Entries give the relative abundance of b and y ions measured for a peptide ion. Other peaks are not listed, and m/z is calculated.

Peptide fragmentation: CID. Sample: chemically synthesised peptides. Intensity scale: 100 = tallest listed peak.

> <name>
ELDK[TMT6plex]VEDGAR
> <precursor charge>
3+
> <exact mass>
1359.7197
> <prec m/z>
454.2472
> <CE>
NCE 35
Peak m/z & Relative & Annotation \\
175.119 & 7 & y1 \\
243.134 & 2 & b2 \\
246.156 & 2 & y2 \\
274.127 & 6 & y5++ \\
303.178 & 13 & y3 \\
323.661 & 9 & y6++ \\
358.161 & 13 & b3 \\
407.747 & 25 & b5++ \\
418.204 & 50 & y4 \\
472.269 & 11 & b6++ \\
502.290 & 12 & y7++ \\
529.782 & 7 & b7++ \\
547.247 & 100 & y5 \\
558.293 & 6 & b8++ \\
559.804 & 35 & y8++ \\
593.811 & 6 & b9++ \\
616.346 & 3 & y9++ \\
646.315 & 17 & y6 \\
715.419 & 2 & b4 \\
$$$$

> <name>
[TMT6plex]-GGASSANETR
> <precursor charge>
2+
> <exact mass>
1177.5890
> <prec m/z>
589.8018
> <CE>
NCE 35
Peak m/z & Relative & Annotation \\
175.119 & 4 & y1 \\
276.167 & 61 & y2 \\
287.192 & 3 & b1 \\
344.213 & 4 & b2 \\
405.209 & 2 & y3 \\
415.250 & 9 & b3 \\
502.282 & 15 & b4 \\
519.252 & 3 & y4 \\
660.351 & 18 & b6 \\
677.321 & 6 & y6 \\
764.353 & 8 & y7 \\
774.394 & 23 & b7 \\
835.390 & 4 & y8 \\
892.412 & 6 & y9 \\
903.437 & 100 & b8 \\
1004.485 & 15 & b9 \\
$$$$

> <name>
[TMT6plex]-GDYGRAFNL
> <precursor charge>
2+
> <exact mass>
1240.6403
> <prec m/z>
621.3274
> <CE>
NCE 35
Peak m/z & Relative & Annotation \\
246.145 & 1 & y2 \\
287.192 & 2 & b1 \\
389.706 & 8 & b5++ \\
402.219 & 42 & b2 \\
425.224 & 2 & b6++ \\
498.759 & 6 & b7++ \\
565.282 & 100 & b3 \\
622.303 & 2 & b4 \\
677.373 & 2 & y6 \\
840.436 & 35 & y7 \\
955.463 & 2 & y8 \\
$$$$

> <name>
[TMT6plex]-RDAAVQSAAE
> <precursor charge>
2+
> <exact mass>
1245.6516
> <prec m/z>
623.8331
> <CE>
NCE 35
Peak m/z & Relative & Annotation \\
219.098 & 3 & y2 \\
371.724 & 5 & b5++ \\
377.167 & 2 & y4 \\
386.271 & 2 & b1 \\
435.753 & 12 & b6++ \\
479.269 & 28 & b7++ \\
501.298 & 37 & b2 \\
505.225 & 5 & y5 \\
514.788 & 74 & b8++ \\
550.307 & 100 & b9++ \\
572.335 & 5 & b3 \\
604.294 & 5 & y6 \\
643.372 & 5 & b4 \\
742.441 & 14 & b5 \\
746.368 & 3 & y8 \\
870.500 & 12 & b6 \\
957.531 & 3 & b7 \\
1028.569 & 7 & b8 \\
1099.606 & 2 & b9 \\
$$$$

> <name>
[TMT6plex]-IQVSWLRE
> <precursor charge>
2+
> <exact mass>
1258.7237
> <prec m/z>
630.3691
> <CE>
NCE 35
Peak m/z & Relative & Annotation \\
304.162 & 3 & y2 \\
343.254 & 29 & b1 \\
417.246 & 3 & y3 \\
471.313 & 29 & b2 \\
556.843 & 100 & b7++ \\
570.381 & 31 & b3 \\
603.325 & 11 & y4 \\
657.413 & 31 & b4 \\
690.357 & 23 & y5 \\
789.425 & 26 & y6 \\
843.493 & 40 & b5 \\
917.484 & 63 & y7 \\
956.577 & 29 & b6 \\
$$$$

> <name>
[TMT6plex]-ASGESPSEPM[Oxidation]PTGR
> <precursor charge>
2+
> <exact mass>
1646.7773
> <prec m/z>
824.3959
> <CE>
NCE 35
Peak m/z & Relative & Annotation \\
301.207 & 8 & b1 \\
388.239 & 5 & b2 \\
430.241 & 8 & y4 \\
445.261 & 4 & b3 \\
574.303 & 33 & b4 \\
661.335 & 34 & b5 \\
674.329 & 40 & y6 \\
803.372 & 2 & y7 \\
845.420 & 9 & b7 \\
890.404 & 1 & y8 \\
974.463 & 100 & b8 \\
987.456 & 14 & y9 \\
1071.516 & 1 & b9 \\
1074.488 & 19 & y10 \\
1203.531 & 1 & y11 \\
1218.551 & 10 & b10 \\
1260.552 & 2 & y12 \\
1347.584 & 8 & y13 \\
1473.673 & 3 & b13 \\
$$$$

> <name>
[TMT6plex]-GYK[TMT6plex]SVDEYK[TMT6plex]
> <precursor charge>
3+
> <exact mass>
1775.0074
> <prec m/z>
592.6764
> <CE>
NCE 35
Peak m/z & Relative & Annotation \\
287.192 & 2 & b1 \\
376.276 & 10 & y1 \\
404.260 & 7 & b3++ \\
447.776 & 8 & b4++ \\
450.255 & 2 & b2 \\
485.258 & 2 & y6++ \\
497.310 & 23 & b5++ \\
539.339 & 29 & y2 \\
554.824 & 100 & b6++ \\
619.345 & 18 & b7++ \\
663.887 & 6 & y7++ \\
668.382 & 50 & y3 \\
700.877 & 11 & b8++ \\
745.419 & 3 & y8++ \\
783.409 & 13 & y4 \\
882.477 & 2 & y5 \\
969.509 & 3 & y6 \\
1108.640 & 1 & b6 \\
$$$$

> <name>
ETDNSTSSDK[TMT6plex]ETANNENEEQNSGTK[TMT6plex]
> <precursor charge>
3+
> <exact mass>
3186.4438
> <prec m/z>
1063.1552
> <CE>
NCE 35
Peak m/z & Relative & Annotation \\
376.276 & 21 & y1 \\
432.243 & 6 & y6++ \\
477.323 & 29 & y2 \\
534.345 & 50 & y3 \\
547.199 & 12 & b5 \\
618.307 & 6 & y9++ \\
621.377 & 76 & y4 \\
682.828 & 15 & y10++ \\
735.420 & 74 & y5 \\
739.850 & 21 & y11++ \\
796.871 & 85 & y12++ \\
798.365 & 12 & b13++ \\
822.311 & 6 & b8 \\
863.478 & 100 & y6 \\
937.338 & 21 & b9 \\
976.930 & 74 & b16++ \\
992.521 & 76 & y7 \\
1033.951 & 24 & b17++ \\
1098.472 & 9 & b18++ \\
1121.564 & 21 & y8 \\
1126.064 & 44 & y16++ \\
1162.994 & 74 & b19++ \\
1183.577 & 3 & y17++ \\
1227.093 & 91 & y18++ \\
1235.607 & 50 & y9 \\
1270.609 & 82 & y19++ \\
1284.044 & 38 & b21++ \\
1294.596 & 9 & b10 \\
1321.133 & 76 & y20++ \\
1327.560 & 32 & b22++ \\
1364.649 & 9 & y10 \\
1406.595 & 18 & b24++ \\
1423.639 & 44 & b11 \\
1478.692 & 6 & y11 \\
1479.184 & 9 & y23++ \\
1524.686 & 9 & b12 \\
1595.723 & 41 & b13 \\
1663.772 & 6 & y13 \\
1709.766 & 6 & b14 \\
$$$$

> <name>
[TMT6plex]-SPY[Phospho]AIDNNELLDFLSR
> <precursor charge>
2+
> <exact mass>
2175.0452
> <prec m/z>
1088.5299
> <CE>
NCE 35
Peak m/z & Relative & Annotation \\
317.202 & 17 & b1 \\
375.235 & 3 & y3 \\
522.303 & 75 & y4 \\
637.330 & 18 & y5 \\
657.285 & 6 & b3 \\
728.322 & 4 & b4 \\
750.414 & 14 & y6 \\
760.391 & 1 & y13++ \\
841.406 & 14 & b5 \\
863.499 & 23 & y7 \\
881.906 & 2 & y14++ \\
930.432 & 19 & y15++ \\
956.433 & 59 & b6 \\
992.541 & 12 & y8 \\
1070.476 & 99 & b7 \\
1106.584 & 10 & y9 \\
1184.519 & 4 & b8 \\
1220.627 & 100 & y10 \\
1313.561 & 9 & b9 \\
1335.654 & 26 & y11 \\
1426.645 & 8 & b10 \\
1448.738 & 9 & y12 \\
1519.775 & 7 & y13 \\
1539.729 & 9 & b11 \\
1654.756 & 35 & b12 \\
1762.805 & 10 & y14 \\
1801.825 & 3 & b13 \\
1859.858 & 73 & y15 \\
1914.909 & 3 & b14 \\
$$$$

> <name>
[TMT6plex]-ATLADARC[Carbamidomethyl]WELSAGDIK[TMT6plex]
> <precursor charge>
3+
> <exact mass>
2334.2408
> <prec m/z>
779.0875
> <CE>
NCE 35
Peak m/z & Relative & Annotation \\
301.207 & 2 & b1 \\
376.276 & 11 & y1 \\
402.255 & 2 & b2 \\
464.774 & 2 & b7++ \\
489.360 & 36 & y2 \\
515.339 & 4 & b3 \\
544.790 & 2 & b8++ \\
586.376 & 5 & b4 \\
604.387 & 3 & y3 \\
624.345 & 1 & y9++ \\
637.829 & 1 & b9++ \\
661.408 & 7 & y4 \\
701.403 & 91 & b5 \\
702.351 & 37 & b10++ \\
704.361 & 1 & y10++ \\
732.445 & 5 & y5 \\
758.893 & 15 & b11++ \\
772.440 & 4 & b6 \\
802.409 & 5 & b12++ \\
817.930 & 100 & y12++ \\
819.477 & 14 & y6 \\
837.927 & 5 & b13++ \\
866.438 & 17 & b14++ \\
875.443 & 4 & y13++ \\
910.962 & 4 & y14++ \\
923.951 & 55 & b15++ \\
932.561 & 7 & y7 \\
967.504 & 2 & y15++ \\
980.493 & 9 & b16++ \\
1018.028 & 7 & y16++ \\
1061.604 & 2 & y8 \\
1247.683 & 2 & y9 \\
1403.694 & 1 & b10 \\
$$$$

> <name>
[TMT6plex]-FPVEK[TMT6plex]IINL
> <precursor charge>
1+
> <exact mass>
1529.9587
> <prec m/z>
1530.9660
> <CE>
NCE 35
Peak m/z & Relative & Annotation \\
573.360 & 2 & b3 \\
702.402 & 11 & b4 \\
829.571 & 12 & y5 \\
958.613 & 7 & y6 \\
1057.682 & 1 & y7 \\
1059.660 & 77 & b5 \\
1154.735 & 83 & y8 \\
1172.744 & 100 & b6 \\
1285.828 & 91 & b7 \\
1399.871 & 85 & b8 \\
$$$$

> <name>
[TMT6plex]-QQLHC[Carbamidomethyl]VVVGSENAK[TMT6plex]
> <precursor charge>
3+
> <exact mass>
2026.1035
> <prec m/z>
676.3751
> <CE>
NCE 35
Peak m/z & Relative & Annotation \\
368.719 & 7 & b4++ \\
376.276 & 11 & y1 \\
447.313 & 9 & y2 \\
448.734 & 21 & b5++ \\
467.264 & 2 & y7++ \\
486.287 & 1 & b2 \\
498.268 & 51 & b6++ \\
547.803 & 100 & b7++ \\
561.356 & 22 & y3 \\
597.337 & 64 & b8++ \\
599.371 & 6 & b3 \\
625.847 & 27 & b9++ \\
646.348 & 2 & y10++ \\
690.398 & 9 & y4 \\
714.877 & 2 & y11++ \\
733.885 & 19 & b11++ \\
736.430 & 8 & b4 \\
777.430 & 18 & y5 \\
790.906 & 15 & b12++ \\
826.425 & 21 & b13++ \\
834.452 & 51 & y6 \\
835.448 & 21 & y13++ \\
933.520 & 22 & y7 \\
995.529 & 2 & b6 \\
1032.589 & 9 & y8 \\
1094.598 & 3 & b7 \\
1131.657 & 2 & y9 \\
1193.666 & 1 & b8 \\
$$$$